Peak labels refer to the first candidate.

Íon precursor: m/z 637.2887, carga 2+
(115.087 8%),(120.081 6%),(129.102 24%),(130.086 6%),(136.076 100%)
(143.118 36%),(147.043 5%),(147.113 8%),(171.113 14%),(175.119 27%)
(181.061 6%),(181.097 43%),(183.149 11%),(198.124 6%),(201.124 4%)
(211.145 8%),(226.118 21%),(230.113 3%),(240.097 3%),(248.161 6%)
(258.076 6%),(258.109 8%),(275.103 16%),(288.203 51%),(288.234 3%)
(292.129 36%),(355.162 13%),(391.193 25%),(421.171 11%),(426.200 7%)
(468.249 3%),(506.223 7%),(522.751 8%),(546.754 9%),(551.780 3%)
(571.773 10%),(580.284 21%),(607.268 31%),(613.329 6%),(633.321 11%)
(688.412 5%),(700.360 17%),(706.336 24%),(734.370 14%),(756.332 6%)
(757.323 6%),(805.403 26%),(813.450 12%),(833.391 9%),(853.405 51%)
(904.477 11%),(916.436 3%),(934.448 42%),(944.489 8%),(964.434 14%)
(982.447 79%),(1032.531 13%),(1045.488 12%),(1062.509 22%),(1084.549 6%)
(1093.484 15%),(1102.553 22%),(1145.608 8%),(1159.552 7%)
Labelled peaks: y1 175.119; y3 391.193; y4 506.223; y5 607.268; y6 706.336; y7 853.405; y8 982.447; b2 292.129; b3 421.171; y8-H2O 964.434; y9-NH3 1093.484; y9-H2O++ 546.754; b2-NH3 275.103; internal VT 201.124; internal QE-CO 230.113; internal QE-H2O 240.097; internal QE 258.109; immonium F 120.081; immonium Y 136.076
Best hit: YQEFVTDSER
Certainty: 99%
Mods: none | Chemical formula: C55H80N14O21 | Calculated mass: 1272.5622 Da | Precursor error: +0.5 ppm | Intensity explained: 44% | Bond coverage: 7 of 9 | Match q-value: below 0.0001 | Residues whose order the peaks leave open: Y1-Q2, S8-E9
Looks chimeric with: LPQEATTEDLR/2 at m/z 636.83, with b2 211.145; y2 288.203; b4 468.249; y5 633.321; y6 734.370; y7 805.403; y8 934.448; y9 1062.509; y10 1159.552

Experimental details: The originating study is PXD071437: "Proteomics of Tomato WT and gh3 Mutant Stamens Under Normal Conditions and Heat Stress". Sample from Solanum lycopersicum. Experimental condition: strain: Micro-Tom; material: stamens from 10 mm floral buds. Cleavage enzyme: trypsin. For these measurements the instrument was Q Exactive.